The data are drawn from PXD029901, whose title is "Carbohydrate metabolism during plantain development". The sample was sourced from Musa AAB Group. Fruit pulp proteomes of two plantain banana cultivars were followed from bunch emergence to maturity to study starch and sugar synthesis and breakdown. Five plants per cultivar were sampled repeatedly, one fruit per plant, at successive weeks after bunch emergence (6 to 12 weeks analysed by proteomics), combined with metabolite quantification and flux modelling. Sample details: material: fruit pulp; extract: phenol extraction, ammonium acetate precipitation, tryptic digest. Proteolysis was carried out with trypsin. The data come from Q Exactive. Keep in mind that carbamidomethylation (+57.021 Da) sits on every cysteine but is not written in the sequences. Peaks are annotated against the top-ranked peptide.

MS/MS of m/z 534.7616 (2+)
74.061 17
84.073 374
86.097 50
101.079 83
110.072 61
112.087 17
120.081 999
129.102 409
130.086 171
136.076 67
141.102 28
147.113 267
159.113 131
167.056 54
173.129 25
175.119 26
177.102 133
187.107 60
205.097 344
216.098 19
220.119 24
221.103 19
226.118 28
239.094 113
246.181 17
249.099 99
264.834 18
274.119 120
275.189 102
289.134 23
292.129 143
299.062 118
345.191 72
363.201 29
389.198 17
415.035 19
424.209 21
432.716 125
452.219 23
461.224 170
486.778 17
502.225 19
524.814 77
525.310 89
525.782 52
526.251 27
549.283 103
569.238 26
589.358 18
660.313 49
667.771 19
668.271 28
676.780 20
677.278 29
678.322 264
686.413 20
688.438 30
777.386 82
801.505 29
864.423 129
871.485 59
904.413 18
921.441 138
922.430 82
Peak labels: 147.113 is y1 +K | 549.283 is y4 +NCK | 678.322 is y5 +E | 777.386 is y6 +V | 389.198 is y6(2+) | 864.423 is y7 +S | 432.716 is y7(2+) | 921.441 is y8 +G | 461.224 is y8(2+) | 205.097 is b2 +FG | 292.129 is b3 +S | 129.102 is y1-18 | 130.086 is y1-17 | 660.313 is y5-18 | 452.219 is y8-18(2+) | 274.119 is b3-18 | 502.225 is b5-18 | 177.102 is a2 | 526.251 is p-17(2+) | 159.113 is internal SV-28 | 187.107 is internal SV | 289.134 is internal CK | 120.081 is imm F
Sequences that fit:
- FGSVENCKK (prob. 99%)
Mods: only the fixed ones; Elemental formula: C45H73N13O15S; Cleavages seen: 6 of 8; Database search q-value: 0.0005; Observed mass: 1067.509 Da